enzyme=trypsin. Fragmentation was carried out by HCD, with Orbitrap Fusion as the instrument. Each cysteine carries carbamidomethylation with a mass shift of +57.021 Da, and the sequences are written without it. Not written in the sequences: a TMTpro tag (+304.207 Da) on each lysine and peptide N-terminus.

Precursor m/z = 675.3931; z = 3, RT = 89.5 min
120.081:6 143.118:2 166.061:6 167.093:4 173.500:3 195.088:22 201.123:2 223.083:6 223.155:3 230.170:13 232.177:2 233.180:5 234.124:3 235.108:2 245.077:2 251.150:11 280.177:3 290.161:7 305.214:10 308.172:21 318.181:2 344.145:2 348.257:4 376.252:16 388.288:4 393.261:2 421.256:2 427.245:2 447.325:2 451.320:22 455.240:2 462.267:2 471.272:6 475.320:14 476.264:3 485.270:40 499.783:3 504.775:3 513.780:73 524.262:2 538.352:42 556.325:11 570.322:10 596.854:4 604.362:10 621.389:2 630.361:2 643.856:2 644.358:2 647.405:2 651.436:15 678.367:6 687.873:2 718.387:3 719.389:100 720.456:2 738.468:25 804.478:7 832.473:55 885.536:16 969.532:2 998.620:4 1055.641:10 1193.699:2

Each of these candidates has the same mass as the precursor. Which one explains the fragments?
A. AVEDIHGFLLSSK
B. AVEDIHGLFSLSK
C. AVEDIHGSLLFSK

AVEDIHGLFSLSK, listed as B. b and y ions that find a matching peak: 15 for A, 18 for B and 13 for C.

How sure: 0.99
Interpreted peaks: 451.320 y1, 538.352 y2, 651.436 y3, 738.468 y4, 885.536 y5, 998.620 y6, 1055.641 y7, 596.854 y8^2, 376.252 b1, 475.320 b2, 604.362 b3, 719.389 b4, 832.473 b5, 969.532 b6, 485.270 b6^2, 513.780 b7^2, 570.322 b8^2, 643.856 b9^2, 720.456 y4-H2O, 476.264 b6-H2O^2, 504.775 b7-H2O^2, 678.367 b10-H2O^2, 348.257 a1, 447.325 a2, 804.478 a5, 167.093 internal-HG-CO, 195.088 internal-HG, 201.123 internal-SL, 223.155 internal-IH-CO, 235.108 internal-FS, 245.077 internal-ED, 251.150 internal-IH, 308.172 internal-IHG, 318.181 internal-GLF, 344.145 internal-VED, 421.256 internal-IHGL, 455.240 internal-HGLF, 120.081 imm. F, 305.214 tag ion, 644.358 b9^2 M+1